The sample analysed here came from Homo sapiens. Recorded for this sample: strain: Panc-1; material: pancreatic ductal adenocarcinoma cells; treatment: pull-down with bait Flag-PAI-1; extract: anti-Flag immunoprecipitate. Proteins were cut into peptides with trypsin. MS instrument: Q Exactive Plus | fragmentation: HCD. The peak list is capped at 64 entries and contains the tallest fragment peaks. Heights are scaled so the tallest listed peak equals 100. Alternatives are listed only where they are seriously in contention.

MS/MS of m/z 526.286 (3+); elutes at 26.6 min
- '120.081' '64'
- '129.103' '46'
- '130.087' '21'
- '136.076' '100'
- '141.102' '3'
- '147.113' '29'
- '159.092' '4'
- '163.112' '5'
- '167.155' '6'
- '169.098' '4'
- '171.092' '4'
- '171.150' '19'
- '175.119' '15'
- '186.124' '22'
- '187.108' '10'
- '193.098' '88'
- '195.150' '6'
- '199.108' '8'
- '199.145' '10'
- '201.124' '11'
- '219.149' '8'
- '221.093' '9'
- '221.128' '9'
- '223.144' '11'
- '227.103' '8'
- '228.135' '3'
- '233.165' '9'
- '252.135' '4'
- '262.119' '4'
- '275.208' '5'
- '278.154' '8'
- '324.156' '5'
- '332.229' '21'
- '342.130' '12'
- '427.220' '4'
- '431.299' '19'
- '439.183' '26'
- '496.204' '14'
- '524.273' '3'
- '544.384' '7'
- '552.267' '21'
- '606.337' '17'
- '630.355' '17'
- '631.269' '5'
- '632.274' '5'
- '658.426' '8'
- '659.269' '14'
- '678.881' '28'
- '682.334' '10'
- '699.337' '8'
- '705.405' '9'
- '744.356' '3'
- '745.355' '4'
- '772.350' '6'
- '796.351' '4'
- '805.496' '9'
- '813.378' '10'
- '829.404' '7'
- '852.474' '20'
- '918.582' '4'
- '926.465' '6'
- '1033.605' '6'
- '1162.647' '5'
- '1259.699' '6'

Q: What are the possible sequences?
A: GYPPEDIFNLVGKK, probability 99%

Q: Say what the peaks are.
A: {"imm. F": 120.081, "y1-H2O": 129.103, "y1-NH3": 130.087, "imm. Y": 136.076, "y1": 147.113, "internal GK": 186.124, "a2": 193.098, "internal PE-CO": 199.108, "b2": 221.093, "internal PE": 227.103, "internal NL": 228.135, "internal FN": 262.119, "y2": 275.208, "internal PPE": 324.156, "y3": 332.229, "internal PED": 342.130, "y4": 431.299, "internal PPED": 439.183, "y5": 544.384, "internal PPEDI": 552.267, "y11++": 630.355, "y6": 658.426, "b6": 659.269, "y12++": 678.881, "internal PPEDIF": 699.337, "a7": 744.356, "b7": 772.350, "y7": 805.496, "y8": 918.582, "y9": 1033.605, "y10": 1162.647, "y11": 1259.699}

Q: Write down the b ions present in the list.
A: b2, b6 and b7.

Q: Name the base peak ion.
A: Ion imm. Y is the peak at m/z 136.076: the immonium ion of tyrosine.

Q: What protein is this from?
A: N-acetylneuraminate-9-phosphate synthase (NANS, Q9NR45), residues 321 to 334.